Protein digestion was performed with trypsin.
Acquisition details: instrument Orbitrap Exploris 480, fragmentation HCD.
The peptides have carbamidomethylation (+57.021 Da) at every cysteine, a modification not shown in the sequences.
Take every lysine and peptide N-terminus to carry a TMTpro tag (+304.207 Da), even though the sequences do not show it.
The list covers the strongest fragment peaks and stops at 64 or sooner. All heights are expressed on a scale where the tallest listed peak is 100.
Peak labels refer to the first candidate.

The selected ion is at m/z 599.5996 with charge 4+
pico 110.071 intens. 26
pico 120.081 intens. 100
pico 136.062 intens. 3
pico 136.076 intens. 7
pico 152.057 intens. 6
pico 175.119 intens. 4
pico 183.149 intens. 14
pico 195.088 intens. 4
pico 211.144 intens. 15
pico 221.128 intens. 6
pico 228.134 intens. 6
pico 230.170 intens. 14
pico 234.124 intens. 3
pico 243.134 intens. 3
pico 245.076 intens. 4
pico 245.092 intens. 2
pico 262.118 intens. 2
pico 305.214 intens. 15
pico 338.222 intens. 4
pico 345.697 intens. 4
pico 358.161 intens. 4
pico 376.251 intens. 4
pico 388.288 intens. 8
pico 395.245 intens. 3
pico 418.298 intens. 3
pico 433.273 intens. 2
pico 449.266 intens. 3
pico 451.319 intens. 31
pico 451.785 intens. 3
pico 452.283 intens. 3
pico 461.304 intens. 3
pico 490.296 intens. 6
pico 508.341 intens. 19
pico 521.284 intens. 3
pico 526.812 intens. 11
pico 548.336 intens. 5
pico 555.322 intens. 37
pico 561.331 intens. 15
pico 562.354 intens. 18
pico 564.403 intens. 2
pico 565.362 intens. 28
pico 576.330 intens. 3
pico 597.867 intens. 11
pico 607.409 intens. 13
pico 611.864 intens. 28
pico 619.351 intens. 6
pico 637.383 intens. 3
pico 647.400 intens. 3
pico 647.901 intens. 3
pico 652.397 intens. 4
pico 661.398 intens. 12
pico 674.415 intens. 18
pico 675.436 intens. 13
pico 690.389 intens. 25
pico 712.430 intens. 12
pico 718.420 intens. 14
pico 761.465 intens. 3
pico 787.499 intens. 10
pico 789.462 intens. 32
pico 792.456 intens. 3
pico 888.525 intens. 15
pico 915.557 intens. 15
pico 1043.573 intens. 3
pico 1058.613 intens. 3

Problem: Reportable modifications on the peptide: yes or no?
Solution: No modification to report.

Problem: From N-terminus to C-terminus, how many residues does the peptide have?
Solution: Residue count: 17.

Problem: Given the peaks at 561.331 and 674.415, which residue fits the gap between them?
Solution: Measured gap 113.084 versus residue mass 113.084: a match to leucine or isoleucine (L/I).

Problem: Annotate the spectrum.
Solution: imm H = 110.071, imm F = 120.081, int(HG) = 195.088, int(NF-CO) = 234.124, int(NF) = 262.118, cleaved tag = 305.214, b2 = 433.273, y1 = 451.319, b3 = 490.296, b8^2+ = 526.812, y2-NH3 = 548.336, b9^2+ = 555.322, b4 = 561.331, y2 = 565.362, b10^2+ = 611.864, b11-H2O^2+ = 652.397, b11^2+ = 661.398, b5 = 674.415, y3 = 712.430, b12^2+ = 718.420, b6 = 787.499, b7 = 915.557

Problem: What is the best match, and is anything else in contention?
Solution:
  GAGALLQHGLVNFTFNK, very strong, 99%

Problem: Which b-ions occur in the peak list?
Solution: b2, b3, b4, b5, b6, b7, b8, b9, b10, b11 and b12.

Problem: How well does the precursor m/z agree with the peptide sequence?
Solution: m/z (calc) = 599.5990; error = +1.0 ppm.

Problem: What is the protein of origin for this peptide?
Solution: Serine--tRNA ligase, mitochondrial (SARS2, Q9NP81), residues 233 to 249.